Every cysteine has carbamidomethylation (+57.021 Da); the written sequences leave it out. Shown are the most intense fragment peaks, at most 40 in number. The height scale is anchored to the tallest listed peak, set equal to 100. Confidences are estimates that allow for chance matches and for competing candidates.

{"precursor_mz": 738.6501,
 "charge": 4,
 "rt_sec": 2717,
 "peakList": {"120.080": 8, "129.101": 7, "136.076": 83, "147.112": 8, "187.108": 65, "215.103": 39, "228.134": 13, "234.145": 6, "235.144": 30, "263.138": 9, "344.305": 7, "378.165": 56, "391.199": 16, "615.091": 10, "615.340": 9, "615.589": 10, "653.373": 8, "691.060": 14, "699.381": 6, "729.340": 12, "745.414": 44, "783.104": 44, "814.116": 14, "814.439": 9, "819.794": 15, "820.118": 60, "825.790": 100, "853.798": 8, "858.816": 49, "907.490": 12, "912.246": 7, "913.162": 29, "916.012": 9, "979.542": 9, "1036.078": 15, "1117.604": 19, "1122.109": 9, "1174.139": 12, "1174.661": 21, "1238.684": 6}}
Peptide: DVYVQLYLQHLTARNRPPLPAGTNSK
Confidence: fairly high
Other candidates: none found
Modified residues: none | Molecular formula: C132H211N39O38 | Intensity explained: 75% | Measured neutral mass: 2950.571 Da | Order taken from the database: D1-V2, Q9-N24
Fragment assignments:
  147.112 y1 +K
  234.145 y2 +S
  979.542 y18 2+
  653.373 y18 3+
  1036.078 y19 2+ +L
  691.060 y19 3+
  1117.604 y20 2+ +Y
  745.414 y20 3+
  1174.139 y21 2+ +L
  783.104 y21 3+
  825.790 y22 3+ +Q
  858.816 y23 3+ +V
  913.162 y24 3+ +Y
  215.103 b2 +DV
  378.165 b3 +Y
  129.101 y1-H2O
  187.108 a2
  228.134 internal-VQ
  235.144 internal-VY-CO
  263.138 internal-VY
  391.199 internal-YVQ
  136.076 Imm-Y

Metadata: Biological source: Homo sapiens. Proteins were digested with trypsin. Acquired with HCD fragmentation.